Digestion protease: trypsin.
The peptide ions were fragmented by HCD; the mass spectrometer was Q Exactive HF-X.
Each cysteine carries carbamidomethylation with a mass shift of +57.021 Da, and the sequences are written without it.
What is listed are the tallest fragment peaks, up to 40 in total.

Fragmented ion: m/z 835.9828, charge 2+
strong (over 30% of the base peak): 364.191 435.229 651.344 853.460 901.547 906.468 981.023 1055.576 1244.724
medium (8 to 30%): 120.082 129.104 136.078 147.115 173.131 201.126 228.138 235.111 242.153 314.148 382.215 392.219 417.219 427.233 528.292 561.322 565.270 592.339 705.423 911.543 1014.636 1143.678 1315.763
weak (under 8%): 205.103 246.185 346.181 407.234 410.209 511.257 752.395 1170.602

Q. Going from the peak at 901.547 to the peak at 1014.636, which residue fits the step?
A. Gap 113.089: leucine or isoleucine (L/I), residue mass 113.084.

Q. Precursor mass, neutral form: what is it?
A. First m/z − 1.00728, then × 2: 1669.951 Da.

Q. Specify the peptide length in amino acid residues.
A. A total of 17 residues.

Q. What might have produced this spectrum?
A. GALNATELPVLSITGSK (prob. 99%)

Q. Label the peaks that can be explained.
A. [(129.104, "y1-H2O"), (147.115, "y1"), (242.153, "b3"), (392.219, "y4"), (410.209, "b5-NH3"), (427.233, "b5"), (511.257, "b6-NH3"), (592.339, "y6"), (705.423, "y7"), (901.547, "y9"), (1014.636, "y10"), (1143.678, "y11"), (1244.724, "y12"), (1315.763, "y13")]